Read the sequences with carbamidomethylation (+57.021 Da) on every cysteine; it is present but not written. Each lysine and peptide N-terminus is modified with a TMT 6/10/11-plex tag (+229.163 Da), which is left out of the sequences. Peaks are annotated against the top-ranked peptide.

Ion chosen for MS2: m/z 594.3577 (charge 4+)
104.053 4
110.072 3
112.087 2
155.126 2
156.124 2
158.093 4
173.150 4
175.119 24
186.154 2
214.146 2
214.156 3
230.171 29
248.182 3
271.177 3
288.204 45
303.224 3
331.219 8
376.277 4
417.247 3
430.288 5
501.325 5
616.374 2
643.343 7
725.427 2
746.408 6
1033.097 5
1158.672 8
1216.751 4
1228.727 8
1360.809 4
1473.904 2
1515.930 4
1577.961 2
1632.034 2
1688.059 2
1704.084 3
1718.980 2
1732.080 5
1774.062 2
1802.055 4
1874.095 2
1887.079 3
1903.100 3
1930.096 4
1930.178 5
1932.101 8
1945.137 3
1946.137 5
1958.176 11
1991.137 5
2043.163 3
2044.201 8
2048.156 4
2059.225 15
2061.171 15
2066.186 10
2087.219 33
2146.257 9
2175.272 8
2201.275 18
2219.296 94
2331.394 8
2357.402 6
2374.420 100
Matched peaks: y1 +R at 175.119; y2 +I at 288.204; y3 +E at 417.247; y5 +PE at 643.343; y8 +GKT at 1158.672; y9 +K at 1515.930; y12 +NMI at 1874.095; y13 +A at 1945.137; y14 +V at 2044.201; b1 +T at 331.219; b2 +V at 430.288; b3 +A at 501.325; b5 +NM at 746.408; b7 +IK at 1216.751; b10 +GKT at 1732.080; b12 +PE at 1958.176; b13 +E at 2087.219; y1-17 at 158.093; y2-17 at 271.177; a1 at 303.224; a10 at 1704.084; a12 at 1930.178; a13 at 2059.225; parent at 2374.420; imm(M) at 104.053; imm(R-17) at 112.087; tag ion at 230.171; y13 13C at 1946.137
Ranked matches:
#1 TVANMIKGKTPEEIR | 99%
Mods: only the fixed ones
Calculated mass: 2373.4022 Da
Mass error: -0.2 ppm
Backbone bonds with an ion: 10 of 14
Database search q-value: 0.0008
From protein: S-phase kinase-associated protein 1 (SKP1, P63208)
Organism: Homo sapiens
Observed mass: 2373.402 Da
Order taken from the database: N4-M5, G8-T10, P11-E12

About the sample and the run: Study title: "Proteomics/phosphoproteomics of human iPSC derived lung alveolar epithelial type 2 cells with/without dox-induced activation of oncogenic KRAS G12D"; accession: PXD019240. The sample was sourced from Homo sapiens. Protein cleavage by trypsin. For these measurements the instrument was Q Exactive HF-X. Charge deconvolution was applied to those fragments whose charge was readable.